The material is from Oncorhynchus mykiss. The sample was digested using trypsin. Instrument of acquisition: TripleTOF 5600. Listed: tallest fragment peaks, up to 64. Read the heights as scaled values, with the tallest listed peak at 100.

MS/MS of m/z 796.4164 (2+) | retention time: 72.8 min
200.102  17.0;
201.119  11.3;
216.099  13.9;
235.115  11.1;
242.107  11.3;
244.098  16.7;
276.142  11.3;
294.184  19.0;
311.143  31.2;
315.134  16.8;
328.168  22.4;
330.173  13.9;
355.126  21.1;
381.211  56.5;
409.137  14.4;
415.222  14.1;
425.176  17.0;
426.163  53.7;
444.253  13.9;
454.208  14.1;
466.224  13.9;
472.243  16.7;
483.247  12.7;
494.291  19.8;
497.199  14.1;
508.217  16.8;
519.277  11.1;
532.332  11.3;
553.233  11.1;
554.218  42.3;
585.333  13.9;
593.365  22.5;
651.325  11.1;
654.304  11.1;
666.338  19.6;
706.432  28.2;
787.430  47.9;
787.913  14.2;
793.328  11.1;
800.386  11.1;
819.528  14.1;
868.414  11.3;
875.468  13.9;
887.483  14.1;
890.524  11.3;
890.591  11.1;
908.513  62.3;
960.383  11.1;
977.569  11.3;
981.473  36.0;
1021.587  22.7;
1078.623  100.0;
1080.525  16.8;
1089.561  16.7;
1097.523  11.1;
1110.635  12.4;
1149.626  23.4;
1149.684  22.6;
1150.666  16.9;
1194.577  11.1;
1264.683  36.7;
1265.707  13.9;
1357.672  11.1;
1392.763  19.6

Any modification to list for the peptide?
No modification to report.

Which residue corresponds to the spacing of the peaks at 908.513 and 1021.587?
Measured gap 113.074 versus residue mass 113.084: a match to leucine or isoleucine (L/I).

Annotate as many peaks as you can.
y2 at 294.184, y3 at 381.211, y4 at 494.291, y5 at 593.365, y8 at 908.513, y9 at 1021.587, y10 at 1078.623, y12 at 1264.683, y13 at 1392.763, b2 at 200.102, b3 at 328.168, b4-H2O at 425.176, b4-NH3 at 426.163, b5-NH3 at 497.199, b6-H2O at 553.233, b6-NH3 at 554.218, b10-H2O at 981.473, b11-H2O at 1080.525, b12-NH3 at 1194.577, precursor-H2O 2+ at 787.430, precursor-NH3 2+ at 787.913, internal LSDV at 415.222

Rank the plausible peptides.
QAQDAGLLSDVISFK
Probability: 99%

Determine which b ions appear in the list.
b2 and b3.

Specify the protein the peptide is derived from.
Trifunctional enzyme subunit beta, mitochondrial (A0A8C7S499), residues 307 to 321 (not unique: other genes encoding it, 4).